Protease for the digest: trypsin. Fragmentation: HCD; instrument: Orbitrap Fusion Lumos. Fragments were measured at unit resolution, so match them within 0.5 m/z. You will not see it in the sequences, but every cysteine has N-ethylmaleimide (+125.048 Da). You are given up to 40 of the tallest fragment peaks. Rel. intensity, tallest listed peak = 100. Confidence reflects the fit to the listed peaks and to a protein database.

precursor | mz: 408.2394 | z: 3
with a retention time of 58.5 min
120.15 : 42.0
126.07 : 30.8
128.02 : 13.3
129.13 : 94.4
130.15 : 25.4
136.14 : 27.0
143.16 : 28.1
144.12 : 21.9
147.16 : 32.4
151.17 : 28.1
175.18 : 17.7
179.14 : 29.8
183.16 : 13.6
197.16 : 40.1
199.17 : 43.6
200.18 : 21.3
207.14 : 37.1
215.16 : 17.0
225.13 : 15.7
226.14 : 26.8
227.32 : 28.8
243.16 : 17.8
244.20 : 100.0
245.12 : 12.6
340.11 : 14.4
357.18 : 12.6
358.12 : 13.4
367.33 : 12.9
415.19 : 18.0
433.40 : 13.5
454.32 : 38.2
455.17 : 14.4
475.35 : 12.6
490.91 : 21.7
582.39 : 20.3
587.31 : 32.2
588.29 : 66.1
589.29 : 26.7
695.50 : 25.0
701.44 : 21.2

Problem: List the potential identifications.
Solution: LEEILPLGPNK
Confidence in the match: 90%

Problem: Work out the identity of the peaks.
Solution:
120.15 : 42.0 ?
126.07 : 30.8 ?
128.02 : 13.3 ?
129.13 : 94.4 y1-H2O
130.15 : 25.4 ?
136.14 : 27.0 ?
143.16 : 28.1 ?
144.12 : 21.9 ?
147.16 : 32.4 y1
151.17 : 28.1 ?
175.18 : 17.7 ?
179.14 : 29.8 ?
183.16 : 13.6 ?
197.16 : 40.1 ?
199.17 : 43.6 ?
200.18 : 21.3 ?
207.14 : 37.1 ?
215.16 : 17.0 a2
225.13 : 15.7 b2-H2O
226.14 : 26.8 ?
227.32 : 28.8 ?
243.16 : 17.8 b2 or y2-H2O
244.20 : 100.0 ?
245.12 : 12.6 ?
340.11 : 14.4 ?
357.18 : 12.6 ?
358.12 : 13.4 y3
367.33 : 12.9 ?
415.19 : 18.0 y4
433.40 : 13.5 b8²⁺
454.32 : 38.2 ?
455.17 : 14.4 ?
475.35 : 12.6 ?
490.91 : 21.7 y9²⁺
582.39 : 20.3 ?
587.31 : 32.2 ?
588.29 : 66.1 ?
589.29 : 26.7 ?
695.50 : 25.0 b6
701.44 : 21.2 ?

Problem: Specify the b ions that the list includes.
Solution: b6 and b8.